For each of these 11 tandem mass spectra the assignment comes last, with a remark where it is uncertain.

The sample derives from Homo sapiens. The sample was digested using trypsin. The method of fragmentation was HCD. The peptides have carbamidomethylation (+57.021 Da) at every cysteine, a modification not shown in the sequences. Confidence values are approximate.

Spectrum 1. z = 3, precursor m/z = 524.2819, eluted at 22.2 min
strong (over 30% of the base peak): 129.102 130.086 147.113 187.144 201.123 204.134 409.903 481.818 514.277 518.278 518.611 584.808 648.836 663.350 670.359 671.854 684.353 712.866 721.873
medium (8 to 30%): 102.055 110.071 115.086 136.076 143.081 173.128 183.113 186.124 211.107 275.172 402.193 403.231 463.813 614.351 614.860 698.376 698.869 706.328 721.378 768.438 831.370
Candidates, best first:
- (+42.01)-SVDGRQIRVDQAGK: 90%
Precursor mass error: +1.0 ppm
Share of listed intensity explained: 61%
Stretches of unproven order: S1-D3, G4-D10
Assigned peaks: 102.055 (a1), 129.102 (y1-H2O), 130.086 (y1-NH3), 147.113 (y1), 186.124 (y2-H2O), 201.123 (a2), 204.134 (y2), 211.107 (b2-H2O), 275.172 (y3), 403.231 (y4), 409.903 (y11^3), 518.278 (parent-H2O^3), 518.611 (parent-NH3^3), 584.808 (b10^2), 614.351 (y11^2), 648.836 (b11^2), 663.350 (y12-NH3^2), 684.353 (b12^2), 712.866 (b13^2)

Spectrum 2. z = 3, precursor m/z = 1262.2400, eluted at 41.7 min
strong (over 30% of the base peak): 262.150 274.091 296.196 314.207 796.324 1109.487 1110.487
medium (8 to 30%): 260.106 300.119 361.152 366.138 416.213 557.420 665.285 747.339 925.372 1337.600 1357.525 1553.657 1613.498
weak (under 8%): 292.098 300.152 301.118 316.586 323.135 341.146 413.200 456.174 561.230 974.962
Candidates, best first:
- LVTMQTAGNEVELENAADESKSEIDALEMSSNDSR via the M+1 peak: 50%
Assigned peaks: 260.106 (int(MQ)), 262.150 (y2), 296.196 (b3-H2O), 300.152 (int(IDA)), 314.207 (b3), 361.152 (int(TMQ)), 561.230 (y5-NH3), 665.285 (y6), 796.324 (y7), 925.372 (y8), 1109.487 (y10), 1110.487 (y10 iso1), 1337.600 (y12), 1553.657 (y14)

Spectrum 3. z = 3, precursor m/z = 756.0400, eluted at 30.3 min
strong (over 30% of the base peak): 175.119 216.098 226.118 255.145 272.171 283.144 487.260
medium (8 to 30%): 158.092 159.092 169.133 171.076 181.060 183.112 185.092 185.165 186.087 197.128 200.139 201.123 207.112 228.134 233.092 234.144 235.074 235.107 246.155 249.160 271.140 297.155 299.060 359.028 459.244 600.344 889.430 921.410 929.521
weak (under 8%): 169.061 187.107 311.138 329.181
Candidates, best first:
- ANKYDGSGQIAMTTN(+0.98)LLSQPR: 80%
- ANKYDGSGQ(+0.98)IAMTTNLLSQPR: 5%
The site of the modification is ambiguous.
Assigned peaks (top candidate): 158.092 (a2), 169.061 (b2-NH3), 175.119 (y1), 186.087 (b2), 255.145 (y2-NH3), 272.171 (y2), 297.155 (b3-NH3), 329.181 (int(LSQ)), 487.260 (y4), 600.344 (y5), 921.410 (b9)

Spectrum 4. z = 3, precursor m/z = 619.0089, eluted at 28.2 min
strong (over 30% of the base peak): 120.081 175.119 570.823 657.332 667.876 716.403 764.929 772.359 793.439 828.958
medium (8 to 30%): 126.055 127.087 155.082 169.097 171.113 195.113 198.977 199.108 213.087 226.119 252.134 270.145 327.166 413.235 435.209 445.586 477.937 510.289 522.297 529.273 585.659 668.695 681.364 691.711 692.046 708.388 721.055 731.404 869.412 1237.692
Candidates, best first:
- TPAGPPPPPPPPLRNGHR: 99%
Precursor mass error: +1.9 ppm
Share of listed intensity explained: 55%
Stretches of unproven order: T1-P2, P10-H17
Assigned peaks: 127.087 (int(GP-CO)), 155.082 (int(GP)), 169.097 (int(PA)), 171.113 (a2), 175.119 (y1), 195.113 (int(PP)), 199.108 (b2), 226.119 (int(PAG)), 252.134 (b3-H2O), 270.145 (b3), 327.166 (b4), 522.297 (y9^2), 570.823 (y10^2), 667.876 (y12^2), 716.403 (y13^2), 764.929 (y14^2), 793.439 (y15^2), 828.958 (y16^2), 1237.692 (y11)

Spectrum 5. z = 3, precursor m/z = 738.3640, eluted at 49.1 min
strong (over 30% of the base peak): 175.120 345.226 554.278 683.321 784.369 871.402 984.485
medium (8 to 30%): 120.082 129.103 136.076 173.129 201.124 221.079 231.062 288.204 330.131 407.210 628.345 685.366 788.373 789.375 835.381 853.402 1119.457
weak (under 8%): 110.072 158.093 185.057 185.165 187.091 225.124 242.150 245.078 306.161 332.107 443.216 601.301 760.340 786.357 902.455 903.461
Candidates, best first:
- RTSVFIQVHCISTEFTMR via the M+1 peak: 45%
- RTSVFIQ(+0.98)VHCISTEFTMR: 45%
The extra dalton could be deamidation or an isotope peak.
Assigned peaks (top candidate): 110.072 (imm. H), 120.082 (imm. F), 158.093 (y1-NH3), 173.129 (int(IS-CO)), 175.120 (y1), 201.124 (int(IS)), 242.150 (int(IQ)), 306.161 (y2), 407.210 (y3), 554.278 (y4), 683.321 (y5), 784.369 (y6), 871.402 (y7), 903.461 (b15^2), 984.485 (y8)

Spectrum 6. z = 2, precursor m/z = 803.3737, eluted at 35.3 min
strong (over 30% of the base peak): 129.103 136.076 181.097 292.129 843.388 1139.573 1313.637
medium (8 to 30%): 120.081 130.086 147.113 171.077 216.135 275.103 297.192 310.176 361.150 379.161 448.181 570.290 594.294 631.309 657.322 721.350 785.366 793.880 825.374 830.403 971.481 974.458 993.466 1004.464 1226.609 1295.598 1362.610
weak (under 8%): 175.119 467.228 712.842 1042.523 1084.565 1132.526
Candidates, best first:
- YQSSPAKPDSSFYK via the M+1 peak: 90%
Share of listed intensity explained: 80%
Stretches of unproven order: P8-D9, S10-F12
Assigned peaks: 120.081 (imm. F), 129.103 (y1-H2O), 130.086 (y1-NH3), 136.076 (imm. Y), 147.113 (y1), 275.103 (b2-NH3), 292.129 (b2), 297.192 (int(PAK)), 310.176 (y2), 361.150 (b3-H2O), 379.161 (b3), 448.181 (b4-H2O), 570.290 (y10^2), 631.309 (y5), 657.322 (y12^2), 712.842 (y13-NH3^2), 721.350 (y13^2), 793.880 (parent-H2O^2), 825.374 (y7-H2O), 843.388 (y7), 971.481 (y8), 974.458 (b9), 1042.523 (y9), 1139.573 (y10), 1226.609 (y11), 1295.598 (b12), 1313.637 (y12)

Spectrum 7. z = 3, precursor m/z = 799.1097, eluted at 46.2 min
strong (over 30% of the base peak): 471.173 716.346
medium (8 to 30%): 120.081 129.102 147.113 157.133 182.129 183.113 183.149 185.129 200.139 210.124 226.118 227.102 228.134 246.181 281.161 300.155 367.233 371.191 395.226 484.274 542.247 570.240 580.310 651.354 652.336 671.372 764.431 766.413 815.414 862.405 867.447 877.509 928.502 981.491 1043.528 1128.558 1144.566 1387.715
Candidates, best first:
- QVALADAILINKTDLVPEEDVK via the M+1 peak: 90%
Share of listed intensity explained: 64%
Stretches of unproven order: Q1-V2, A3-K12, P17-D20
Assigned peaks: 129.102 (y1-H2O), 147.113 (y1), 157.133 (int(AL-CO)), 185.129 (int(AL)), 200.139 (a2), 210.124 (b2-H2O), 227.102 (int(PE)), 228.134 (b2), 246.181 (y2), 281.161 (b3-H2O), 300.155 (int(LAD)), 371.191 (int(ALAD)), 395.226 (b4-NH3), 471.173 (int(PEED)), 570.240 (int(PEEDV)), 580.310 (b6-H2O), 652.336 (b7-NH3), 716.346 (y6), 764.431 (b8-H2O), 815.414 (y7), 877.509 (b9-H2O), 928.502 (y8), 1043.528 (y9), 1144.566 (y10)

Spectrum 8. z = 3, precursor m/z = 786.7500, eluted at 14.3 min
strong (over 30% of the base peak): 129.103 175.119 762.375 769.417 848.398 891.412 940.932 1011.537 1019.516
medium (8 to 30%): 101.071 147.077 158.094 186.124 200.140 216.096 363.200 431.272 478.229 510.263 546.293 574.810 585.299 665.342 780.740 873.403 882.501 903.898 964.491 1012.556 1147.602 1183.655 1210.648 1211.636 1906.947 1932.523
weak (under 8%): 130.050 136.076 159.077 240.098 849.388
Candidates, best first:
- RVAEELALEQAKKESEDQKR via the M+1 peak: 70%
- RVAEELALEQ(+0.98)AKKESEDQKR: 15%
The extra dalton could be deamidation or an isotope peak.
Assigned peaks (top candidate): 101.071 (imm. Q), 158.094 (y1-NH3), 175.119 (y1), 200.140 (int(AK)), 431.272 (y3), 510.263 (y8^2), 546.293 (y4), 585.299 (b5), 665.342 (y11-NH3^2), 762.375 (y6), 769.417 (b7), 780.740 (parent-NH3^3), 873.403 (y7-H2O), 882.501 (b8), 891.412 (y7), 1011.537 (b9), 1019.516 (y8), 1147.602 (y9), 1210.648 (b11)

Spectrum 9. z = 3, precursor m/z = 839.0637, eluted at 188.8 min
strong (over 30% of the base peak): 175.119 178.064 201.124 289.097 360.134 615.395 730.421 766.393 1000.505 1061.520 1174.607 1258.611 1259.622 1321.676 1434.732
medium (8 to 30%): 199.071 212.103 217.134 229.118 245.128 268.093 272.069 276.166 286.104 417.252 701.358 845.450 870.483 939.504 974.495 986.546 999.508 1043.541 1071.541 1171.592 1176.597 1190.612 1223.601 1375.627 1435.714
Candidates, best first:
- CQAWDLGTNFFLSEDDVVNKR via the M+1 peak: 90%
Share of listed intensity explained: 49%
Stretches of unproven order: C1-Q2, W4-F10, V17-K20
Assigned peaks: 175.119 (y1), 201.124 (int(LS)), 229.118 (int(DL)), 272.069 (b2-NH3), 289.097 (b2), 360.134 (b3), 615.395 (y5), 730.421 (y6), 845.450 (y7), 974.495 (y8), 1061.520 (y9), 1174.607 (y10), 1321.676 (y11)

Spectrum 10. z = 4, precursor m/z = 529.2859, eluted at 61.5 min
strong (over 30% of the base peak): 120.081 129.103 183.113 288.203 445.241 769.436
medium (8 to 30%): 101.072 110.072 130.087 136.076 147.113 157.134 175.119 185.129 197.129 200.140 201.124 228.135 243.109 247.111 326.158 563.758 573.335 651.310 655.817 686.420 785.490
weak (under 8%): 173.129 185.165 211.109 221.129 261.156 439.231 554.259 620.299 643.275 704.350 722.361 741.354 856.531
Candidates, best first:
- QVQFHQGFGDLAVLKPSNK via the M+1 peak: 90%
Share of listed intensity explained: 45%
Stretches of unproven order: Q1-V2, Q3-L11, P16-S17
Assigned peaks: 101.072 (a1), 110.072 (imm. H), 120.081 (imm. F), 129.103 (y1-H2O), 130.087 (y1-NH3), 147.113 (y1), 200.140 (a2), 211.109 (b2-NH3), 228.135 (b2), 261.156 (y2), 445.241 (y4), 563.758 (b10-H2O^2), 573.335 (y5), 620.299 (b11-H2O^2), 655.817 (b12-H2O^2), 686.420 (y6), 785.490 (y7), 856.531 (y8)

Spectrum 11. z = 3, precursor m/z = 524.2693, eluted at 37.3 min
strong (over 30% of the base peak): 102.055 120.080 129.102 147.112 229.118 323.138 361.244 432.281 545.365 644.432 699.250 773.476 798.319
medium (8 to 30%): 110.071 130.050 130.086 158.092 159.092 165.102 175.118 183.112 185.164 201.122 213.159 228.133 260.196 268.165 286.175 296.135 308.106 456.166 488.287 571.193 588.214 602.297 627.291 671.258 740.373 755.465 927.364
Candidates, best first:
- GTHCN(+0.98)QVEVIATLK: 95%
Precursor mass error: +2.5 ppm
Share of listed intensity explained: 74%
Stretches of unproven order: G1-H3
Assigned peaks: 102.055 (imm. E), 110.071 (imm. H), 129.102 (y1-H2O), 130.086 (y1-NH3), 147.112 (y1), 185.164 (int(VI-CO)), 201.122 (int(VE-CO)), 213.159 (int(VI)), 228.133 (int(QV)), 229.118 (int(VE)), 260.196 (y2), 268.165 (int(IAT-H2O)), 286.175 (int(IAT)), 296.135 (b3), 361.244 (y3), 432.281 (y4), 456.166 (b4), 545.365 (y5), 571.193 (b5), 644.432 (y6), 671.258 (a6), 699.250 (b6), 755.465 (y7-H2O), 773.476 (y7), 798.319 (b7), 927.364 (b8)